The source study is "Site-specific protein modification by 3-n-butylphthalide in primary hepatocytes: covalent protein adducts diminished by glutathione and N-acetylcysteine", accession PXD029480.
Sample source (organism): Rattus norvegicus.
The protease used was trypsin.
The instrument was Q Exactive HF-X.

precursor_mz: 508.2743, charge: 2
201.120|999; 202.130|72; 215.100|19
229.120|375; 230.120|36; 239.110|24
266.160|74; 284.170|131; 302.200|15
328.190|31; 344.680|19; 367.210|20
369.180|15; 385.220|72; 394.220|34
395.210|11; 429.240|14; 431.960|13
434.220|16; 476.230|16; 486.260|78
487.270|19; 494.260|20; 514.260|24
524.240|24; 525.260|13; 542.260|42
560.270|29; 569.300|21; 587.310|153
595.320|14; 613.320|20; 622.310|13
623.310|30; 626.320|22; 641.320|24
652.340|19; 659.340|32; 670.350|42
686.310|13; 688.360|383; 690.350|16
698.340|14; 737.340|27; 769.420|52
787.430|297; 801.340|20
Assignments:
201.12 → a2
688.36 → y6
229.12 → b2
787.43 → y7
587.31 → y5
284.17 → y2
486.26 → y4
266.16 → y2-H2O
385.22 → y3
769.42 → y7-H2O
670.35 → y6-H2O
394.22 → y7²⁺
328.19 → b3
569.30 → y5-H2O
613.32 → b6-H2O
367.21 → y3-H2O
344.68 → y6²⁺
429.24 → b4
Peptide candidates:
1) DIVTTTTHK - very strong
Modifications: none
Error: -0.5 ppm
Backbone bonds with an ion: 6 of 8
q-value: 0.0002
Organism: Rattus norvegicus
Measured neutral mass: 1014.534 Da
Specificity: one end was not made by the enzyme